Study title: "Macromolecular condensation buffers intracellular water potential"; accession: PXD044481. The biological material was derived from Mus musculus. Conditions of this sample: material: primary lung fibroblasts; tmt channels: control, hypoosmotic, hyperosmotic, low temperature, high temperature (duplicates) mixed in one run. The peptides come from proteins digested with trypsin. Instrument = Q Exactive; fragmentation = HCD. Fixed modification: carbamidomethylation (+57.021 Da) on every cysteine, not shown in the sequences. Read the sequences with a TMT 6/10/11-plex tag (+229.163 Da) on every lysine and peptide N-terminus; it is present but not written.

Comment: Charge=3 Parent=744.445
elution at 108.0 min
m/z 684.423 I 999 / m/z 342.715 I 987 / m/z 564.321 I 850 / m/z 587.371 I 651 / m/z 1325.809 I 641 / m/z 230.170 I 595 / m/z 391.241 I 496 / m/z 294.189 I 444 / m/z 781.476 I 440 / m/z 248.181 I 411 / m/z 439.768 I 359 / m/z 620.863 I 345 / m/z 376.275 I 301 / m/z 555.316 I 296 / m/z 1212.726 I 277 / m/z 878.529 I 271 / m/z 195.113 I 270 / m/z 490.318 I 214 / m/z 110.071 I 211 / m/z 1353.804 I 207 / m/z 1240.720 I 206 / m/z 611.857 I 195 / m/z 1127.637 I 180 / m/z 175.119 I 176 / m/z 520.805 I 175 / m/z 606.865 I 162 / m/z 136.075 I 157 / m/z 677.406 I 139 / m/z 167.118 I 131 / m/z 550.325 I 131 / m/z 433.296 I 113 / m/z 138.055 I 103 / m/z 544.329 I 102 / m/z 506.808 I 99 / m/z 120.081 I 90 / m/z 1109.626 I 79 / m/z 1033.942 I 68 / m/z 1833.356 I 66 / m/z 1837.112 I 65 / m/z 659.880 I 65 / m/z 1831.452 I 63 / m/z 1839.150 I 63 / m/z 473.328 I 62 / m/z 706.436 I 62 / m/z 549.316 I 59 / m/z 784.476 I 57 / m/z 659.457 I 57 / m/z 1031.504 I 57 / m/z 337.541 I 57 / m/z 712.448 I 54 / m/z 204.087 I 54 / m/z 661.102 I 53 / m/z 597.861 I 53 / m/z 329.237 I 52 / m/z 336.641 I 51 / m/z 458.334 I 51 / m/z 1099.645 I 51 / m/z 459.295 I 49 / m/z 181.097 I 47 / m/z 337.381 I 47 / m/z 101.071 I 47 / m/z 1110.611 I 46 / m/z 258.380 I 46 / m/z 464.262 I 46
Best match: ARPTSAGGLSLLPPPPGGK - confident, 99%
Mods: only the fixed ones | Chemical formula: C95[13C]8H173N25[15N]2O27 | Share of listed intensity explained: 77% | Bonds covered: 11 of 18 | Protein's organism: Mus musculus
Explained peaks: y1 = 376.275 | y2 = 433.296 | y3 = 490.318 | y4 = 587.371 | y4^2+ = 294.189 | y5 = 684.423 | y5^2+ = 342.715 | y6 = 781.476 | y6^2+ = 391.241 | y7 = 878.529 | y7^2+ = 439.768 | b8^2+ = 464.262 | b9^2+ = 520.805 | b10 = 1127.637 | b10^2+ = 564.321 | b11 = 1240.720 | b11^2+ = 620.863 | b12 = 1353.804 | b12^2+ = 677.406 | b10-18 = 1109.626 | b10-17 = 1110.611 | b10-18^2+ = 555.316 | b11-18^2+ = 611.857 | a10 = 1099.645 | a11 = 1212.726 | a12 = 1325.809 | internal PP-28 = 167.118 | internal PP = 195.113 | cleaved tag = 230.170